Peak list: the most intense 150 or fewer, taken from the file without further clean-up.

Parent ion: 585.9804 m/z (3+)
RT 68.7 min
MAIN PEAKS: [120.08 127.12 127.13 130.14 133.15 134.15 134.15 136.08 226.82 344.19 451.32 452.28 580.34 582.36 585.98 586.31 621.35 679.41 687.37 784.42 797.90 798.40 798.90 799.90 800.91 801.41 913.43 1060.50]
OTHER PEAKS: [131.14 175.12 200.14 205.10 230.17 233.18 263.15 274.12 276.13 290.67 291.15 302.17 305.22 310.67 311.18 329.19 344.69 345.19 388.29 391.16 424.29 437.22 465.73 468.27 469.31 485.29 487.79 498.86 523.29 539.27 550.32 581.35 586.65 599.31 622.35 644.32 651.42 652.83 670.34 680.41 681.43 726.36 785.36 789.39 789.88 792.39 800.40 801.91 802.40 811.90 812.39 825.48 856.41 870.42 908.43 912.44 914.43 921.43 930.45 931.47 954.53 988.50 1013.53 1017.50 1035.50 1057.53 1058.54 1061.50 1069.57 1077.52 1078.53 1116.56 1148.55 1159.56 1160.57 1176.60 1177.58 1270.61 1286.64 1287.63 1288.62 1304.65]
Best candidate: [TMTpro]-FQVFGADAMRGPR
Assignment confidence: secure
Modified residues: a TMTpro tag on the N-terminus
Chemical formula: C72[13C]7H123N21[15N]2O20S
Error: -1.0 ppm
Share of listed intensity explained: 56%
Bond coverage: 10 of 12
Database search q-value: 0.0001
Fragment matches:
precursor³⁺ 585.98
tag reporter 133.15
y6²⁺ 344.19
precursor³⁺+i 586.31
tag reporter 134.15
immonium F 120.08
tag reporter 130.14
tag reporter 134.15
b2 580.34
tag reporter 127.12
y10-NH3 1060.50
y9-NH3 913.43
b3 679.41
tag reporter 127.13
y6 687.37
b1 452.28
y6-NH3 670.34
y3 329.19
tag reporter 131.14
y10 1077.52
y9 930.45
y6²⁺+i 344.69
y12²⁺ 652.83
y11-NH3 1159.56
y1 175.12
b7 1069.57
intact tag 305.22
y5-NH3 599.31
b2+i 581.35
precursor³⁺+2i 586.65
y12-NH3 1287.63
y10²⁺ 539.27
y11 1176.60
y12 1304.65
a3 651.42
y10-NH3+i 1061.50
y8-NH3 856.41
y10+i 1078.53
y7 802.40
y9-NH3+i 914.43
int FG 205.10
y4-NH3 468.27
y9-H2O 912.44
b3+i 680.41
y9²⁺ 465.73
a1 424.29
y12-NH3²⁺ 644.32
int FGAD 391.16
y4 485.29
int FGA 276.13
y11-NH3+i 1160.57
y8²⁺ 437.22
y6²⁺+2i 345.19
b6 954.53
y12-H2O 1286.64

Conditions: The peptides result from digestion with trypsin. Measurements were performed with Orbitrap Fusion Lumos as the instrument.